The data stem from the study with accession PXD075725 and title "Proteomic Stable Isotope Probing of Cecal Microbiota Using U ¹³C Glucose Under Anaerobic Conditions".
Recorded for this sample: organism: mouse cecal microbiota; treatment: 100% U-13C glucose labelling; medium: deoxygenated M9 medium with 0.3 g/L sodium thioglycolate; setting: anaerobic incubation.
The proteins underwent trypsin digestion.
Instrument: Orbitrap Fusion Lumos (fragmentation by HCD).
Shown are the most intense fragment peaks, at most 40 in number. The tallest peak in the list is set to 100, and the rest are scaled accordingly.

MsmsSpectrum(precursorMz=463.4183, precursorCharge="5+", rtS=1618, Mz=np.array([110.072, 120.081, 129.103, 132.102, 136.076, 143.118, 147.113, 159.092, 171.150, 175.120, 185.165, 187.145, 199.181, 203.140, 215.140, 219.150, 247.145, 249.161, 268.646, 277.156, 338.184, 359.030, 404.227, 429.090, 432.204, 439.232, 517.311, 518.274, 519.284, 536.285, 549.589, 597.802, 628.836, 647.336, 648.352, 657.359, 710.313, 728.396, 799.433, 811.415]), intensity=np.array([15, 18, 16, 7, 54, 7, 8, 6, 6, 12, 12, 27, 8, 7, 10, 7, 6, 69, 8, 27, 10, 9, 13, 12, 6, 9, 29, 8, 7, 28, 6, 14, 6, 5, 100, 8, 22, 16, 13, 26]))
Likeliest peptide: VIHAGWDYGHNTHASMPTYR (confidence 90%)
Matched intensity: 25%
Measured neutral mass: 2312.055 Da
Explained peaks: imm H = 110.072; imm Y = 136.076; imm W = 159.092; y1 = 175.120; a2 = 185.165; y4++ = 268.646; y2 = 338.184; y3 = 439.232; y4-H2O = 518.274; y4 = 536.285; b15+++ = 549.589